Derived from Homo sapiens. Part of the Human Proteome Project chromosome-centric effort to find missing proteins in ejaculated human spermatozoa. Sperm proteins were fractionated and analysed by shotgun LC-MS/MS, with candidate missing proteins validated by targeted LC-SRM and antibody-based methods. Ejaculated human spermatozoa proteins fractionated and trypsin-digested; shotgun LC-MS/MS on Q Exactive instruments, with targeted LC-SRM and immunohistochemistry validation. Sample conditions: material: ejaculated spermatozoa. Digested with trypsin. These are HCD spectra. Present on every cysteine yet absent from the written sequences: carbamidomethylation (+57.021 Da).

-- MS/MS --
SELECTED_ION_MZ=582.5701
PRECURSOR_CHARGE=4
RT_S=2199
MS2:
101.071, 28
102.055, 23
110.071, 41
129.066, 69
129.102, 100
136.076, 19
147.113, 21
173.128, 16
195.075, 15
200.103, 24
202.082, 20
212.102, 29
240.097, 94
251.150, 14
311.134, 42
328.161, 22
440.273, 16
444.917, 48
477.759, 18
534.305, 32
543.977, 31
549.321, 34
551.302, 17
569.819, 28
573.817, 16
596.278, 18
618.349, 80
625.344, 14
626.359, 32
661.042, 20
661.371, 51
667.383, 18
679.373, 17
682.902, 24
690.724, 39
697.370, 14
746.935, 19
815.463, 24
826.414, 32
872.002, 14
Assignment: EQAQQLHQLLALKEQEHRK (99%)
PTMs: none
Molecular formula: C100H167N33O31
Theoretical neutral mass: 2326.2506 Da
Intensity explained: 61%
Cleavages seen: 13 of 18
Protein: Leucine-rich repeat and coiled-coil domain-containing protein 1 (LRRCC1, Q9C099)
Taxon: Homo sapiens
Order not shown by the fragments: E1-Q2, A3-Q5, Q15-E16, H17-R18
Assignments: immonium Q (101.071), a1 (102.055), immonium H (110.071), y1-H2O (129.102), y1 (147.113), int QA (200.103), b2-H2O (240.097), int LH (251.150), b3-H2O (311.134), int QAQ (328.161), y3 (440.273), y7++ (477.759), y8++ (534.305), y13+++ (543.977), y4-H2O (551.302), y9++ (569.819), y10++ (626.359), y11++ (682.902), y17+++ (690.724), y5 (697.370), y12++ (746.935), y13++ (815.463), y6 (826.414), y14++ (872.002)